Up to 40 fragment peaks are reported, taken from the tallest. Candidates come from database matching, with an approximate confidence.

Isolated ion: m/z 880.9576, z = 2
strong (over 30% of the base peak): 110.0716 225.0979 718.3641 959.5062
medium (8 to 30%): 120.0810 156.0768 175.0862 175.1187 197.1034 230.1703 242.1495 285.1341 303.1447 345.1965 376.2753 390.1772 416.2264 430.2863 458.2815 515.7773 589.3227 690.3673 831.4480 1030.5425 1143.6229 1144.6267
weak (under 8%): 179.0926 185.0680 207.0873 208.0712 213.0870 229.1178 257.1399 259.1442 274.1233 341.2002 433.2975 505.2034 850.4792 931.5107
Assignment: (+229.16)-DLMELQALIDSHF (confident, 99%)
PTMs: a TMT 6/10/11-plex tag on the N-terminus | Molecular formula: C76[13C]4H126N17[15N]O24S | Error: -0.6 ppm | Backbone bonds with an ion: 11 of 12 | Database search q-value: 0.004 | From protein: Troponin T, fast skeletal muscle (Tnnt3, Q9QZ47) | Taxon: Mus musculus | Precursor neutral mass: 1759.901 Da | Peptide ends: one end was not made by the enzyme | Order not shown by the fragments: H12-F13
What each peak is: immonium H at 110.0716, immonium F at 120.0810, internal SH-CO at 197.1034, internal SH-H2O at 207.0873, internal SH at 225.0979, internal ID at 229.1178, intact tag at 230.1703, internal LQ at 242.1495, y2-H2O at 285.1341, y2 at 303.1447, b1 at 345.1965, y3 at 390.1772, a2 at 430.2863, b2 at 458.2815, y4 at 505.2034, b3 at 589.3227, a4 at 690.3673, b4 at 718.3641, b5 at 831.4480, a6 at 931.5107, b6 at 959.5062, b7 at 1030.5425, b8 at 1143.6229, b8 M+1 at 1144.6267

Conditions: The biological source of the sample is Mus musculus. Proteome profiling of tibialis anterior muscle from wild-type C57BL/6 mice and two dystrophin-deficient Duchenne muscular dystrophy models (mdx and mdx52) at three ages, with three mice per group. Each age was analysed as one TMT10 set containing all three genotypes, then fractionated by peptide isoelectric focusing. Sample details: strain: C57BL/6 background; material: tibialis anterior muscle; health: mixed: healthy and Duchenne muscular dystrophy models; time: 16 weeks of age; multiplexed genotypes: wild type, mdx, mdx52 (3 mice each); fraction: IEF fraction 07. Protease for the digest: trypsin. Instrument used: Q Exactive. Fragmentation used: HCD.